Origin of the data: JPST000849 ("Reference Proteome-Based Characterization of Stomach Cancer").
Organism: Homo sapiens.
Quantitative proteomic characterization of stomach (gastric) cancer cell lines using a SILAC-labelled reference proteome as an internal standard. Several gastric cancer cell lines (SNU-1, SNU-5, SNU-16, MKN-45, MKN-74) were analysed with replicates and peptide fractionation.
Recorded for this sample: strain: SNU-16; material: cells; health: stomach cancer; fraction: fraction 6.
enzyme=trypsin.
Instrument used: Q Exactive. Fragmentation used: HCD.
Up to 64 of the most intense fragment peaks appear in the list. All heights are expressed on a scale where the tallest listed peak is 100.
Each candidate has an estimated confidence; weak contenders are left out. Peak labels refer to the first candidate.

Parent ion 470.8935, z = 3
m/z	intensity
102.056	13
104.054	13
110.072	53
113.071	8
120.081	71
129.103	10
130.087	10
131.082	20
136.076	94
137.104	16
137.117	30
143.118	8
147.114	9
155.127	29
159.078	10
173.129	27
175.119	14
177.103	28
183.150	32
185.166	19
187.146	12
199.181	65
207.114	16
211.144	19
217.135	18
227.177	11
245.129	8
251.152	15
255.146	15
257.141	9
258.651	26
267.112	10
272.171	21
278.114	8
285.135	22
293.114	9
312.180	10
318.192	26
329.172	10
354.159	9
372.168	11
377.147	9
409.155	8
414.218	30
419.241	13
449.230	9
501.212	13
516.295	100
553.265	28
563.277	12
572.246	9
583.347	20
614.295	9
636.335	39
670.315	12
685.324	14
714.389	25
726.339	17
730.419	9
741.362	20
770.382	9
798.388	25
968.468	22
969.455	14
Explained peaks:
m/z 155.127: y1 +K[Label:13C(6)15N(2)]
m/z 318.192: y2 +Y
m/z 449.230: y3 +M
m/z 563.277: y4 +N
m/z 726.339: y5 +Y
m/z 968.468: y7 +EL
m/z 553.265: y8(2+) +H
m/z 670.315: y10(2+) +SF
m/z 159.078: b2 +AS
m/z 572.246: b5 +FHE
m/z 685.324: b6 +L
m/z 137.117: y1-18
m/z 131.082: a2
m/z 354.159: int. SFH-18
m/z 372.168: int. SFH
m/z 409.155: int. YNM
m/z 501.212: int. SFHE
m/z 102.056: Imm-E
m/z 104.054: Imm-M
m/z 110.072: Imm-H
m/z 120.081: Imm-F
m/z 136.076: Imm-Y
What it could be:
1) ASFHELYNMYK[Label:13C(6)15N(2)] [99%]
Modified residues: a heavy SILAC label on K11
Chemical formula: C59[13C]6H91N13[15N]2O18S
Calculated mass: 1409.6529 Da
Precursor mass error: +4.1 ppm
Intensity explained: 39%
Backbone bonds with an ion: 10 of 10
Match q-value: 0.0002